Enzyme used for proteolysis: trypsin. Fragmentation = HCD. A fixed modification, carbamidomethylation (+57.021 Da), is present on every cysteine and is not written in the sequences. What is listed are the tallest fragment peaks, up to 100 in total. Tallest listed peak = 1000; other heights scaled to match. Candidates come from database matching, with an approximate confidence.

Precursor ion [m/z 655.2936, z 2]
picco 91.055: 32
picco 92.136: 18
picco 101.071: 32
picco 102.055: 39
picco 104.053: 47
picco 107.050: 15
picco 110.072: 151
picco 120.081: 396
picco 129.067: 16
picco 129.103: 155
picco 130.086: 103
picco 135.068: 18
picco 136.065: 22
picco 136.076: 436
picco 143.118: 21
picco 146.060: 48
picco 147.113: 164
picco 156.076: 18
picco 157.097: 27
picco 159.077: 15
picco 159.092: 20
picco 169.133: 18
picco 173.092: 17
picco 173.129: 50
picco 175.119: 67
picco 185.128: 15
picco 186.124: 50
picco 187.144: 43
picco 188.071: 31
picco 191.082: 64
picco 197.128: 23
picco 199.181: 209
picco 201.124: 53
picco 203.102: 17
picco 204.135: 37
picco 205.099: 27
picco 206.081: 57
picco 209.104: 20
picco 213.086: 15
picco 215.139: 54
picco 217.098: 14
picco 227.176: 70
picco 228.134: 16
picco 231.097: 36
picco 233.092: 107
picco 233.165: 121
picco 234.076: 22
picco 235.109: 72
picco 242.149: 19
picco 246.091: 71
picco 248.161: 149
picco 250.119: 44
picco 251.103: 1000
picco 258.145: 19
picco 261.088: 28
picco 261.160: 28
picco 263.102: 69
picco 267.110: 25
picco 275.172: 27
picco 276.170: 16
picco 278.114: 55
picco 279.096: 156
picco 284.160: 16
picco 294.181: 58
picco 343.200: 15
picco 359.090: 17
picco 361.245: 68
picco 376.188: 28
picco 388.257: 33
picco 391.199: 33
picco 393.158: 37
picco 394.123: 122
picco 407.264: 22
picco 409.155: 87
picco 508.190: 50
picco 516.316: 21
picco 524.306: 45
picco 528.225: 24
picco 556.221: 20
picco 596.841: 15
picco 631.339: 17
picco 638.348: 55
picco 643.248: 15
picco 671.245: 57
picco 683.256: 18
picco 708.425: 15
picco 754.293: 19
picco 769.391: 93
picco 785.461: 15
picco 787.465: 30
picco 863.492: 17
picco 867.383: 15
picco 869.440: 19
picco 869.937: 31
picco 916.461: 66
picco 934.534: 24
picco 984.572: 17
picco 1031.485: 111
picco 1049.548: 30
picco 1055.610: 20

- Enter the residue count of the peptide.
  10 residues.

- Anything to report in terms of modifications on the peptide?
  No, none.

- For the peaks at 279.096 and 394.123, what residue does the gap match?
  Measured gap 115.027 versus residue mass 115.027: a match to aspartate (D).

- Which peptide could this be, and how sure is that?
  DYDFMNYITK
Est. probability: 99%

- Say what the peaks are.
  147.113 y1 +K, 248.161 y2 +T, 361.245 y3 +I, 524.306 y4 +Y, 638.348 y5 +N, 769.391 y6 +M, 916.461 y7 +F, 1031.485 y8 +D, 279.096 b2 +DY, 394.123 b3 +D, 129.103 y1-H2O, 130.086 y1-NH3, 376.188 y6-H2O++, 261.088 b2-H2O, 251.103 a2, 187.144 int. IT-CO, 197.128 int. IT-H2O, 215.139 int. IT, 235.109 int. DF-CO, 246.091 int. MN, 250.119 int. NY-CO, 263.102 int. DF, 278.114 int. NY, 391.199 int. NYI, 393.158 int. FMN, 409.155 int. MNY, 556.221 int. FMNY, 104.053 imm. M, 120.081 imm. F, 136.076 imm. Y
Another precursor seems to contribute: LLTEEGEHALYTVTLFK (3+), giving 227.176 b2, 294.181 y2, 407.264 y3, 708.425 y6, 984.572 y8, 1055.610 y9